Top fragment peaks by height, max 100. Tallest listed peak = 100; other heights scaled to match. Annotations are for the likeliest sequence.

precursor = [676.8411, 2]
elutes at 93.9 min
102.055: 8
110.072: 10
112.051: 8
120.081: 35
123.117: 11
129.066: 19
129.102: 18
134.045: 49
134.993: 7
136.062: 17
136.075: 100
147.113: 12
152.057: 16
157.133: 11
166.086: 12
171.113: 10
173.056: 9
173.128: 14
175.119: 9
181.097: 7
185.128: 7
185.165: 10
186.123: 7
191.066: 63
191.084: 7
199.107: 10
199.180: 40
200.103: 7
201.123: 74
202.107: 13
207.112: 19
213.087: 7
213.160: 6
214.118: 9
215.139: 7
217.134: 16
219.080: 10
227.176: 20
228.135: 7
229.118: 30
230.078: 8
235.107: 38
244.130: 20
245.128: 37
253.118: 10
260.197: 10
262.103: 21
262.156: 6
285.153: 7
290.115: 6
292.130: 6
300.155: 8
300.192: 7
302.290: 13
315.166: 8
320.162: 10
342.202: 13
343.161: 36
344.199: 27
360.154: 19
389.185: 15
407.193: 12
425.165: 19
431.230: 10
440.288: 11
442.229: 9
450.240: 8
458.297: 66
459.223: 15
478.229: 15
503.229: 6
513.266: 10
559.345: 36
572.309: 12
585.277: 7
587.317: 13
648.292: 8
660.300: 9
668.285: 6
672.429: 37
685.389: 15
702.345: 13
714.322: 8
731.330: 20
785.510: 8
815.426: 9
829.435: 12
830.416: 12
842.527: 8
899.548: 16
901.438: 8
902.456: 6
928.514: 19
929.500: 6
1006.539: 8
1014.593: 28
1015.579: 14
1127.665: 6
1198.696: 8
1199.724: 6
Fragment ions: 136.08 imm(Y); 191.07 y2; 134.05 y1; 199.18 a2; 120.08 imm(F); 344.20 int(PFV); 262.10 y3; 227.18 b2; 244.13 int(VSG); 360.15 int(DPF); 928.51 b9; 425.17 y4; 685.39 b6; 459.22 int(DPFV); 342.20 b3; 587.32 int(PFVSGV); 829.44 b8; 407.19 int(SGVY); 431.23 int(PFVS); 320.16 int(GVY); 173.06 y2-H2O; 668.29 y7; 292.13 int(YAG)
ID: LIDPFVSGVYAGD - 0.99
Monoisotopic mass: 1351.6660 Da
Error: +1.2 ppm
Matched intensity: 34%
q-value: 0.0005
Protein match: Protoporphyrinogen oxidase (PPX, D7FU83)
Residues: 212-224
Species: Ectocarpus siliculosus
Peptide ends: one end was not made by the enzyme
Stretches of unproven order: P4-V6, S7-G8

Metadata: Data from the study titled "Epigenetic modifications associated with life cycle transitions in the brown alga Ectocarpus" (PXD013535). The sample was prepared from Ectocarpus siliculosus. The sample: strain: Ec32; material: histones from isolated nuclei; extract: acid-extracted histones, SDS-PAGE gel band, protease digest. enzyme=trypsin. Note that the data were acquired on Q Exactive HF-X with HCD fragmentation.